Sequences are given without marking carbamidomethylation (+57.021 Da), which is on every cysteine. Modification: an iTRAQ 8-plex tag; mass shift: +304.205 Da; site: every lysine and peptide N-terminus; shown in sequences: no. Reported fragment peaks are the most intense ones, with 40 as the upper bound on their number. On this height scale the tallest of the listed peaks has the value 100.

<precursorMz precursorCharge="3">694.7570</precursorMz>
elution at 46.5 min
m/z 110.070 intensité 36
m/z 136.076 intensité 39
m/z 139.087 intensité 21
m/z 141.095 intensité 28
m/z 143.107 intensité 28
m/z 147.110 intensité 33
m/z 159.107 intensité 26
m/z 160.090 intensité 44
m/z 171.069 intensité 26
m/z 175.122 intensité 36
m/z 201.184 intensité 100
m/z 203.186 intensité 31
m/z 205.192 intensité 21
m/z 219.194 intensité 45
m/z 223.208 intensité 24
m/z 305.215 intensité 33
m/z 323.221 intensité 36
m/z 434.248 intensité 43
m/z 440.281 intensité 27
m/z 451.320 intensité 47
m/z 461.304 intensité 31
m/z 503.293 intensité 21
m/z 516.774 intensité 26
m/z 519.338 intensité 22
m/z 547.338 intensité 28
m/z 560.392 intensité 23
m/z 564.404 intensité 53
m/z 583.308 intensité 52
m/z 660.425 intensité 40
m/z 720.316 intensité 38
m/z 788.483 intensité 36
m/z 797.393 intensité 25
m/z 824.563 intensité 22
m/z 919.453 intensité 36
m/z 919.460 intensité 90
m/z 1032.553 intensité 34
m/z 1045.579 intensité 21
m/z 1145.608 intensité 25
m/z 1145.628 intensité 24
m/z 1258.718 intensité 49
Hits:
1. RDNNDLLLFILK (0.99)
Theoretical neutral mass: 2081.2458 Da
Mass error: +1.6 ppm
Matched intensity: 23%
Cleavages seen: 6 of 11
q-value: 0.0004
From protein: DNA replication licensing factor MCM2 (Mcm2, P97310)
Position in protein: 826-837
Organism: Mus musculus
Residues the ladder does not order: R1-D5, F9-I10
Fragment matches:
mz,ion
305.215,intact tag
451.320,y1
516.774,b6 2+
564.404,y2
824.563,y4
919.453,b5
1032.553,b6
1145.628,b7
1258.718,b8

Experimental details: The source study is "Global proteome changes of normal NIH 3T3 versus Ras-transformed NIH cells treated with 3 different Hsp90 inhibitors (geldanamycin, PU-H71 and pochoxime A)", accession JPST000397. The analysed material came from Mus musculus. Sample details: material: cultured fibroblast cells; time: 24 h treatment; medium: DMEM with 10% fetal bovine serum; mixed in run: normal NIH-3T3 and Ras-transformed NIH-3T3 cells treated with vehicle (DMSO), geldanamycin, PU-H71 or pochoxime A. Proteins were proteolysed with trypsin. For these measurements the instrument was TripleTOF 5600.